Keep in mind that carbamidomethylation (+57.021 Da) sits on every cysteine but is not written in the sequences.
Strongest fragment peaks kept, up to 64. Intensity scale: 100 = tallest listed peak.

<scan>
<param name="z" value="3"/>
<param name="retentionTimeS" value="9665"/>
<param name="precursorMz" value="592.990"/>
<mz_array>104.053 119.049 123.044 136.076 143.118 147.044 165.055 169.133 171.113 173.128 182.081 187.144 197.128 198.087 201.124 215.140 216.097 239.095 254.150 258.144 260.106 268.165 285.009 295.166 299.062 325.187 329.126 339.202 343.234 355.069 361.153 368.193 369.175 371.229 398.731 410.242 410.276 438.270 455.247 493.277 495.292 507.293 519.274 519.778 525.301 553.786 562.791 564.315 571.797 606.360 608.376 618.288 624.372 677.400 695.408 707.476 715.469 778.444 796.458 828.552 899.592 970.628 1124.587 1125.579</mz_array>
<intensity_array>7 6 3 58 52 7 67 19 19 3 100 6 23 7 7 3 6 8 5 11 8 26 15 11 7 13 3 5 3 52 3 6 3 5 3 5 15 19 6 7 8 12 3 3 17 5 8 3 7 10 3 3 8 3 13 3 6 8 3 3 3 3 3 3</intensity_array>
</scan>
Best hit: GLPVAGLSVATMQSLGLY
Probability correct: 90%
Alternative assignments: none
Share of listed intensity explained: 59%; Bond coverage: 8 of 17; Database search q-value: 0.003; Precursor neutral mass: 1775.948 Da; Residues the ladder does not order: G1-L2, V4-A5, V9-G16
Fragment annotation:
- 104.053: imm. M
- 136.076: imm. Y
- 143.118: a2
- 169.133: int(PV-CO)
- 171.113: b2
- 173.128: int(LS-CO)
- 182.081: y1
- 197.128: int(PV)
- 198.087: int(QS-H2O)
- 201.124: int(LS)
- 216.097: int(QS)
- 258.144: int(GLS)
- 260.106: int(MQ)
- 268.165: b3
- 295.166: y2
- 325.187: int(PVAG)
- 361.153: int(TMQ)
- 371.229: int(LSVA)
- 410.276: a5
- 438.270: b5
- 495.292: b6
- 525.301: int(PVAGLS)
- 608.376: b7
- 677.400: b8-H2O
- 695.408: b8

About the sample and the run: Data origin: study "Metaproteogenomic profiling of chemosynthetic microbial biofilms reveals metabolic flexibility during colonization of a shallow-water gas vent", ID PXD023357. Sample details: organism: microbial mat metagenome (Epsilon- and Gammaproteobacteria); material: filamentous microbial biofilm; setting: shallow-water marine gas vent, about 3 m depth; extract: total protein, Laemmli buffer and urea, in-gel trypsin digest; method: label-free nanoLC-MS/MS, C18, Q Exactive HF, data-dependent acquisition. Digestion was done with trypsin.